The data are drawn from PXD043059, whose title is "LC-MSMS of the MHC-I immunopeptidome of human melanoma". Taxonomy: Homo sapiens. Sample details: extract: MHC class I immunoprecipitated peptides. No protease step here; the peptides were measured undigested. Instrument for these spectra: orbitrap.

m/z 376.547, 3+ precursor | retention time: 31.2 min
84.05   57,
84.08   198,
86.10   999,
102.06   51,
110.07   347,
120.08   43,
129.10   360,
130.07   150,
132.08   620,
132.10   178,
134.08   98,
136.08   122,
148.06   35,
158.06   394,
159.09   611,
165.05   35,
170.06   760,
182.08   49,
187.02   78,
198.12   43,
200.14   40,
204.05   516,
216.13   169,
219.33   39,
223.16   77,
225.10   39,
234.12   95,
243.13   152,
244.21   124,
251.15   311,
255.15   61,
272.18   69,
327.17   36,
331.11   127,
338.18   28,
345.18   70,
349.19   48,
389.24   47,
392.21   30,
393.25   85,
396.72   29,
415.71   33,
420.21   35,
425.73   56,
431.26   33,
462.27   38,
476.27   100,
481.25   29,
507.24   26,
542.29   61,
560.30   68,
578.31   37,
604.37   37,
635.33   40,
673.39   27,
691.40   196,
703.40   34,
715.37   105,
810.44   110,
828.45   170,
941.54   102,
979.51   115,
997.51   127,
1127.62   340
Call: WLHSKSKEI
Assignment confidence: high
Calculated monoisotopic mass: 1126.6135 Da
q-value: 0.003
Precursor neutral mass: 1126.619 Da
Residues the ladder does not order: K7-E8
Assignments:
| m/z | ion |
|---|---|
| 84.05 | imm E-H2O |
| 84.08 | imm K-NH3 |
| 86.10 | imm L/I |
| 102.06 | imm E |
| 110.07 | imm H |
| 132.10 | y1 |
| 159.09 | imm W |
| 243.13 | y2-H2O |
| 272.18 | a2 |
| 327.17 | internal-SKE-H2O |
| 338.18 | internal-LHS |
| 345.18 | internal-SKE |
| 389.24 | y3 |
| 425.73 | b7-NH3(2+) |
| 431.26 | internal-SKSK |
| 462.27 | y8-H2O(2+) |
| 476.27 | y4 |
| 604.37 | y5 |
| 635.33 | b5-NH3 |
| 673.39 | y6-H2O |
| 691.40 | y6 |
| 810.44 | y7-H2O |
| 828.45 | y7 |
| 941.54 | y8 |
| 979.51 | b8-NH3 |
| 1127.62 | precursor |